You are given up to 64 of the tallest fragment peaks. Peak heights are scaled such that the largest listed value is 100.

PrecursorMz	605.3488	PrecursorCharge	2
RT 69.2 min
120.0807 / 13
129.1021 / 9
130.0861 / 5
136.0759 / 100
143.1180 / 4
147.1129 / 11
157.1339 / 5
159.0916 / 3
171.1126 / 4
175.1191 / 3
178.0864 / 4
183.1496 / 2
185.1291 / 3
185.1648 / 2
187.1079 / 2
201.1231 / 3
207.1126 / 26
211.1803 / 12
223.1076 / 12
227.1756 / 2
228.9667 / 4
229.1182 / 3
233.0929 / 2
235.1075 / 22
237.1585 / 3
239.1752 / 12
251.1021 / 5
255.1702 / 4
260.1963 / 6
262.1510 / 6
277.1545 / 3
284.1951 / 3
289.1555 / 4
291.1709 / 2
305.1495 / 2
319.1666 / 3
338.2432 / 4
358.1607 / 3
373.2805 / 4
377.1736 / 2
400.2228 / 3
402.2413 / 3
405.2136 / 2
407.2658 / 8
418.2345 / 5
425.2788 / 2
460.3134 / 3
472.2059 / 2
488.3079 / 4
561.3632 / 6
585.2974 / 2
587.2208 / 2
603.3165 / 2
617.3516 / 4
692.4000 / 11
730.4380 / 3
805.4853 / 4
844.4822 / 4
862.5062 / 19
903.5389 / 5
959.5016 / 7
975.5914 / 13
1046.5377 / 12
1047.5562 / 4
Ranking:
1) YALGIMTSLLK (secure)
Modified residues: none
Calculated mass: 1208.6839 Da
Mass error: -0.7 ppm
Share of listed intensity explained: 59%
Cleavages seen: 9 of 10
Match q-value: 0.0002
Observed mass: 1208.683 Da
Residues whose order the peaks leave open: Y1-A2
Annotated peaks:
120.0807 / 13 [?]
129.1021 / 9 [y1-18]
130.0861 / 5 [y1-17]
136.0759 / 100 [imm(Y)]
143.1180 / 4 [internal LG-28]
147.1129 / 11 [y1]
157.1339 / 5 [internal AL-28]
159.0916 / 3 [?]
171.1126 / 4 [internal LG]
175.1191 / 3 [?]
178.0864 / 4 [?]
183.1496 / 2 [?]
185.1291 / 3 [internal AL]
185.1648 / 2 [?]
187.1079 / 2 [?]
201.1231 / 3 [internal SL]
207.1126 / 26 [a2]
211.1803 / 12 [?]
223.1076 / 12 [?]
227.1756 / 2 [internal LL]
228.9667 / 4 [?]
229.1182 / 3 [?]
233.0929 / 2 [?]
235.1075 / 22 [b2]
237.1585 / 3 [?]
239.1752 / 12 [?]
251.1021 / 5 [?]
255.1702 / 4 [?]
260.1963 / 6 [y2]
262.1510 / 6 [?]
277.1545 / 3 [?]
284.1951 / 3 [internal LGI]
289.1555 / 4 [?]
291.1709 / 2 [?]
305.1495 / 2 [?]
319.1666 / 3 [?]
338.2432 / 4 [?]
358.1607 / 3 [?]
373.2805 / 4 [y3]
377.1736 / 2 [?]
400.2228 / 3 [?]
402.2413 / 3 [?]
405.2136 / 2 [b4]
407.2658 / 8 [?]
418.2345 / 5 [?]
425.2788 / 2 [?]
460.3134 / 3 [y4]
472.2059 / 2 [?]
488.3079 / 4 [?]
561.3632 / 6 [y5]
585.2974 / 2 [?]
587.2208 / 2 [?]
603.3165 / 2 [?]
617.3516 / 4 [?]
692.4000 / 11 [y6]
730.4380 / 3 [?]
805.4853 / 4 [y7]
844.4822 / 4 [?]
862.5062 / 19 [y8]
903.5389 / 5 [?]
959.5016 / 7 [?]
975.5914 / 13 [y9]
1046.5377 / 12 [?]
1047.5562 / 4 [?]

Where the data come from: Recorded for this sample: organism: Metallosphaera javensis; material: whole cells; treatment: none (host monoculture). Protein cleavage by trypsin. The instrument in this experiment was Orbitrap Exploris 480; ions were fragmented by HCD.